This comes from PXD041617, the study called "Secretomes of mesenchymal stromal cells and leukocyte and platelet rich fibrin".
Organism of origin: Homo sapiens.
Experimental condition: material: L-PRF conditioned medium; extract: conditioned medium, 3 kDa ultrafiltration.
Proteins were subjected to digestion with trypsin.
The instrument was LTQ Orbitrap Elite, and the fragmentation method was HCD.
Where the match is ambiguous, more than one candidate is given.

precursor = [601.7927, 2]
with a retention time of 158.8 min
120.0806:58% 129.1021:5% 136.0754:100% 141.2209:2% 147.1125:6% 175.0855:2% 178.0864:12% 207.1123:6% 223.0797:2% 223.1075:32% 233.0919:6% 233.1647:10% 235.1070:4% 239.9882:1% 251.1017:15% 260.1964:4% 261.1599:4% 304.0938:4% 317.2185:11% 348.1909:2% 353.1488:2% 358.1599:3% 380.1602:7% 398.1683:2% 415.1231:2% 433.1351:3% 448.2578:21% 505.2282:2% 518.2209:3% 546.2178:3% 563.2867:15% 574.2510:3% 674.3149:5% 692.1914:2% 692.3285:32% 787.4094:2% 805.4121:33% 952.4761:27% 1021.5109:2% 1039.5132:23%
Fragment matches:
147.1125	y1 +K
260.1964	y2 +L
317.2185	y3 +G
448.2578	y4 +M
563.2867	y5 +D
692.3285	y6 +E
805.4121	y7 +L
952.4761	y8 +F
1039.5132	y9 +S
251.1017	b2 +YS
398.1683	b3 +F
129.1021	y1-18
674.3149	y6-18
787.4094	y7-18
1021.5109	y9-18
233.0919	b2-18
380.1602	b3-18
223.1075	a2
207.1123	internal-SF-28
233.1647	internal-FL-28
235.1070	internal-SF
261.1599	internal-FL
304.0938	internal-DMG
348.1909	internal-SFL
358.1599	internal-LED
433.1351	internal-EDMG
505.2282	internal-FLED
120.0806	Imm-F
136.0754	Imm-Y
Assignment: YSFLEDMGLK
Probability correct: 0.99
PTMs: none | Precursor mass error: +1.6 ppm | Matched intensity: 93% | Cleavages seen: 9 of 9 | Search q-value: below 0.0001 | From protein: Alpha-2-macroglobulin (A2M, P01023) | Species: Homo sapiens | Precursor neutral mass: 1201.571 Da